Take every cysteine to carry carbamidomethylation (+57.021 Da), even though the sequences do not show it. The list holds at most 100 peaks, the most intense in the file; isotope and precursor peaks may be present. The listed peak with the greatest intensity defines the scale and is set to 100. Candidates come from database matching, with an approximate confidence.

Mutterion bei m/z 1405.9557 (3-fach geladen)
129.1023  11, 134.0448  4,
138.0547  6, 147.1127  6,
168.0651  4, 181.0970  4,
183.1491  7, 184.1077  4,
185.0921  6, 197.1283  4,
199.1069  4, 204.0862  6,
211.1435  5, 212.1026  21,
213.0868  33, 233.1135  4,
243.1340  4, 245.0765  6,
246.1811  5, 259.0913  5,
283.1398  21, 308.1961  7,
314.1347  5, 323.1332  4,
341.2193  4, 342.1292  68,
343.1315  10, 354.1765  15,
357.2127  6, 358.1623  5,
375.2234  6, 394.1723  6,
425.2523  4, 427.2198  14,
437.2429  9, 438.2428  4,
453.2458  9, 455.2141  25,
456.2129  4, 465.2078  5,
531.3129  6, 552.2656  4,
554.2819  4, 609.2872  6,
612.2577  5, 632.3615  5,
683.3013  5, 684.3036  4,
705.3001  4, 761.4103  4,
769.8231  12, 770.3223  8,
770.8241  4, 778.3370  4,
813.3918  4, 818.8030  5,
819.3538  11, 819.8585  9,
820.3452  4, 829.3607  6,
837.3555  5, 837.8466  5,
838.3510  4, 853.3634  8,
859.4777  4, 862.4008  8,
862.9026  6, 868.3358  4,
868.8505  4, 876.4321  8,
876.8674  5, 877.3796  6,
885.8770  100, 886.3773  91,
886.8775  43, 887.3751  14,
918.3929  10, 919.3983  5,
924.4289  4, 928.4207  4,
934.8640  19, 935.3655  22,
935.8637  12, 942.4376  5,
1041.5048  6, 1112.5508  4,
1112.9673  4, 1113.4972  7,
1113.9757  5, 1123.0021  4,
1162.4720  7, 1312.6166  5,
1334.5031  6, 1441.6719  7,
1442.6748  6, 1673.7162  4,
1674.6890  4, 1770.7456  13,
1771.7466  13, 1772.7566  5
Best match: LGLGIDEDEVAAEEPNAAVPDEIPPLEGDEDAS(ph)RMEEVD
Confidence: strong, 90%
PTMs: phosphorylation on S33; Formula: C173H272N43O75PS; Monoisotopic mass: 4214.8250 Da; Matched intensity: 61%; Bond coverage: 11 of 38; Protein: Heat shock protein HSP 90-beta (HSP90AB1, P08238); Protein positions: 686-724; Species: Homo sapiens; Stretches of unproven order: L1-G4, I5-D8, A12-E13, P15-I23, P24-S33, R34-E37
Ions assigned: y1+ = 134.0448, y2+ = 233.1135, y6+ = 778.3370, y16++ = 934.8640, b4+ = 341.2193, b8+ = 813.3918, b9+ = 942.4376, b10+ = 1041.5048, b11+ = 1112.5508, b13+ = 1312.6166, b14+ = 1441.6719, y8-H3PO4+ = 918.3929, y10-H3PO4+ = 1162.4720, y12-H3PO4+ = 1334.5031, y15-H3PO4+ = 1673.7162, y15-H3PO4++ = 837.3555, y16-H3PO4+ = 1770.7456, y16-H3PO4++ = 885.8770, y20-H3PO4++ = 1112.9673, b9-H2O+ = 924.4289, PNA internal = 283.1398, IPP internal = 308.1961, PDE internal = 342.1292, PNAA internal = 354.1765, IDE internal = 358.1623, PNAAV internal = 453.2458, PDEI internal = 455.2141, PDEIP internal = 552.2656, PPLEGD internal = 609.2872, PDE internal isotope = 343.1315, PDEI internal isotope = 456.2129, y16-H3PO4++ isotope = 886.3773, y16-H3PO4++ 2nd isotope = 886.8775, y16-H3PO4++ 3rd isotope = 887.3751, y8-H3PO4+ isotope = 919.3983, y16++ isotope = 935.3655, y16++ 2nd isotope = 935.8637, b14+ isotope = 1442.6748, y16-H3PO4+ isotope = 1771.7466, y16-H3PO4+ 2nd isotope = 1772.7566

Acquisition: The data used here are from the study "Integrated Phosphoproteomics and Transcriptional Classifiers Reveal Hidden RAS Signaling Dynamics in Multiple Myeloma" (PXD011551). The origin of the sample is Homo sapiens. Sample details: health: multiple myeloma; strain: AMO-1; extract: phosphopeptide enrichment (Fe3+-IMAC). Digestion was done with trypsin. Fragmentation by HCD; spectra measured on Q Exactive Plus.